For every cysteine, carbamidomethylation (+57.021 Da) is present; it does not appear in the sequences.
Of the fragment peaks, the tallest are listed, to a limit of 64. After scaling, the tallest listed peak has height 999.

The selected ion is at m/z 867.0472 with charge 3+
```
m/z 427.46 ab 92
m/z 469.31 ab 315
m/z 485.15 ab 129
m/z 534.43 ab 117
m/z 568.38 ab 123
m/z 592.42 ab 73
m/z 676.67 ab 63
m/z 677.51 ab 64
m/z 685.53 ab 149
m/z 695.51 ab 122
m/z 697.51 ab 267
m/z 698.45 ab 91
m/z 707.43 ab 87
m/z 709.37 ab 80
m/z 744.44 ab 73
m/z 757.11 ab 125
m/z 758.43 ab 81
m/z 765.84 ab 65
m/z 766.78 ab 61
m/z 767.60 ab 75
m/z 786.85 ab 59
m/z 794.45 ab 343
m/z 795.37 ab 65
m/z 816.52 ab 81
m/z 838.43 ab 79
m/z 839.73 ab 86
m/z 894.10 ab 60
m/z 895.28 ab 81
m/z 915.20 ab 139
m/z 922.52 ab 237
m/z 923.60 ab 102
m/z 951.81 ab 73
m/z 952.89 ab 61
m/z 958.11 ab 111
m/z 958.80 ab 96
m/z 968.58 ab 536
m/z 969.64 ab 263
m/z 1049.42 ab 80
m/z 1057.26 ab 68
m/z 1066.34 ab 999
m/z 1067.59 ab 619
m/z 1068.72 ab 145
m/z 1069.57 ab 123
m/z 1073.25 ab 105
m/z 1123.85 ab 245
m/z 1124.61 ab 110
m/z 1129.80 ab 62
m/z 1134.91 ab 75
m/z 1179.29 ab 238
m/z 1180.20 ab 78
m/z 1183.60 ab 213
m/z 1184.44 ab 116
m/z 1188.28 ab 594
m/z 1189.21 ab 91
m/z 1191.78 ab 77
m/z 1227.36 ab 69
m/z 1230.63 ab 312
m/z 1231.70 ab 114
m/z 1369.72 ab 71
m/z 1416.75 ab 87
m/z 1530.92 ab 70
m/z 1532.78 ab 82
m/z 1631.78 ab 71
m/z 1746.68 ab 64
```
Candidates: {"SHEDPEVQFNWYVDGVEVHNAK": 0.99}
Calculated mass: 2598.1775 Da
Precursor error: -22.2 ppm
Share of listed intensity explained: 79%
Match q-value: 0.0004
Source protein: Immunoglobulin heavy constant gamma 2 (IGHG2, P01859)
Location: 146-167
Taxon: Homo sapiens
Neutral mass: 2598.120 Da
Residues the ladder does not order: D4-E6, G15-V16, V18-H19
Fragment matches:
1066.34 → y18++ or b18++
1067.59 → y10
1188.28 → y20++
968.58 → y9
794.45 → b7
469.31 → y4 or b4
1230.63 → y11
697.51 → y6
969.64 → y9 isotope
1123.85 → y19++
1179.29 → y20-H2O++
922.52 → b8
1183.60 → b10
685.53 → b11++
1068.72 → y10 isotope
485.15 → y9++
757.11 → y13-H2O++ or b19+++
568.38 → y5
695.51 → b6
534.43 → y10++
1184.44 → b10 isotope
1231.70 → y11 isotope
923.60 → b8 isotope
427.46 → y8++
698.45 → y6 isotope
1416.75 → y12
839.73 → y14++
1532.78 → b12
816.52 → b13++
838.43 → y21+++
1191.78 → b20++
1134.91 → b19++
592.42 → b10++
1631.78 → b13
1369.72 → b11
1530.92 → y13
1227.36 → b21++
795.37 → b7 isotope
765.84 → y13++

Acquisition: Biological source: Homo sapiens. The sample: material: cerebrospinal fluid; clinical group: pneumococcal meningitis; time: hospital admission, before antibiotics. Cleaved with trypsin. Instrument = LTQ Orbitrap; fragmentation = CID. MS2 resolution: low (0.5 m/z tolerance).